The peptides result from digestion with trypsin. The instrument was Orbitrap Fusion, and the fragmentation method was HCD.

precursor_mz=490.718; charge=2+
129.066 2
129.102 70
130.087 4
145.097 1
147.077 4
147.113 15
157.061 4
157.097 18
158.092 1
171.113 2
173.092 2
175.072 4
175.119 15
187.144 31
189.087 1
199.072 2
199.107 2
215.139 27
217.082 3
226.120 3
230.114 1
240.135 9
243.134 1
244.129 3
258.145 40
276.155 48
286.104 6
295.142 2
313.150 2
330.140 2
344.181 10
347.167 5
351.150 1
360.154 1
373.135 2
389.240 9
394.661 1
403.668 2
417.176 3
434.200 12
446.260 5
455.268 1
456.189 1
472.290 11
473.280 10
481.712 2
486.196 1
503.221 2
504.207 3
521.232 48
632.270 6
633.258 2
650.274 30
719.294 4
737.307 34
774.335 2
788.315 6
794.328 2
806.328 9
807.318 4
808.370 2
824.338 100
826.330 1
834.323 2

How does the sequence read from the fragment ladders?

Converting the precursor at m/z 490.718 (2+) to neutral mass gives 979.421 Da.

y ions in order from the C-terminus, measured from water plus a proton (19.018):
y1 175.119: +156.101 = R
y3 347.167: +172.048 = maybe D + G; order not shown
y4 434.200: +87.033 = S
y5 521.232: +87.032 = S
y6 650.274: +129.042 = E
y7 737.307: +87.033 = S
y8 824.338: +87.031 = S
Whole peptide (MH+) minus the last y ion: 156.09 = maybe R, or G + V; order not shown

b ladder from the N-terminus, baseline proton = 1.007:
b? 157.097: +156.090 = maybe R, or G + V; order not shown
b? 244.129: +87.032 = S

From these steps alone: [156.090]SSESS[172.048]R.

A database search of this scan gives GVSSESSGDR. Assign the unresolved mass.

GV weighs 156.090, for the gap of 156.090.
GD weighs 172.048, for the gap of 172.048.
Whole peptide: calculated 979.421 Da, measured 979.421.

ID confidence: 99%
Identified fragments: 129.102 a2, 147.077 int SS-CO, 157.061 int SS-H2O, 157.097 b2, 158.092 y1-NH3, 175.072 int SS, 175.119 y1, 189.087 int SE-CO, 199.072 int SE-H2O, 217.082 int SE, 226.120 b3-H2O, 244.129 b3, 313.150 b4-H2O, 330.140 y3-NH3, 347.167 y3, 360.154 y7-H2O^2+, 403.668 y8-H2O^2+, 417.176 y4-NH3, 434.200 y4, 481.712 precursor-H2O^2+, 503.221 y5-H2O, 504.207 y5-NH3, 521.232 y5, 632.270 y6-H2O, 650.274 y6, 719.294 y7-H2O, 737.307 y7, 807.318 y8-NH3, 824.338 y8